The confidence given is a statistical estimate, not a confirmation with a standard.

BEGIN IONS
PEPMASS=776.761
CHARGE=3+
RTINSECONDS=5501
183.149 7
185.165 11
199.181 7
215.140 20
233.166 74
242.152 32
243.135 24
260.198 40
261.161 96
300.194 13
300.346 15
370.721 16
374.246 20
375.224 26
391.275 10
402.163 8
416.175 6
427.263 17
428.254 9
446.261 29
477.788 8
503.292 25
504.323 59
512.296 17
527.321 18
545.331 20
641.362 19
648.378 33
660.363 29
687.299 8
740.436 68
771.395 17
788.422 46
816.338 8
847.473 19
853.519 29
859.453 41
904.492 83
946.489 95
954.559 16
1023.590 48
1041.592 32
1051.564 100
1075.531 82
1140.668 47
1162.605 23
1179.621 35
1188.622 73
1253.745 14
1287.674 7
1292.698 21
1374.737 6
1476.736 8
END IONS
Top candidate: KIEGVNVLTSVIESAQDVADLK
Match confidence: 0.99
Chemical formula: C101H174N26O36
Theoretical neutral mass: 2327.2584 Da
Explained intensity: 57%
Backbone bonds with an ion: 17 of 21
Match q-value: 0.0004
Measured neutral mass: 2327.261 Da
What each peak is: {"int(LT)": 215.140, "int(IE)": 243.135, "y2+": 260.198, "int(SVI)": 300.194, "b7++": 370.721, "y3+": 375.224, "int(SAQD)": 402.163, "b8++": 427.263, "b4+": 428.254, "y4+": 446.261, "b9++": 477.788, "b10-H2O++": 512.296, "b5+": 527.321, "y5+": 545.331, "b6+": 641.362, "y6+": 660.363, "b7+": 740.436, "y7-NH3+": 771.395, "y7+": 788.422, "b8+": 853.519, "y8+": 859.453, "y9+": 946.489, "b9+": 954.559, "b10-H2O+": 1023.590, "b10+": 1041.592, "y10+": 1075.531, "b11+": 1140.668, "y11+": 1188.622, "b12+": 1253.745, "y12+": 1287.674, "y13+": 1374.737}

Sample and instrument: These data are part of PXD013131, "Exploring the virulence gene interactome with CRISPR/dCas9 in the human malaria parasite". Material from Plasmodium falciparum 3D7 was analysed. Sample details: strain: 3D7. Proteins were digested with trypsin. Which instrument and fragmentation? Q Exactive HF-X and HCD.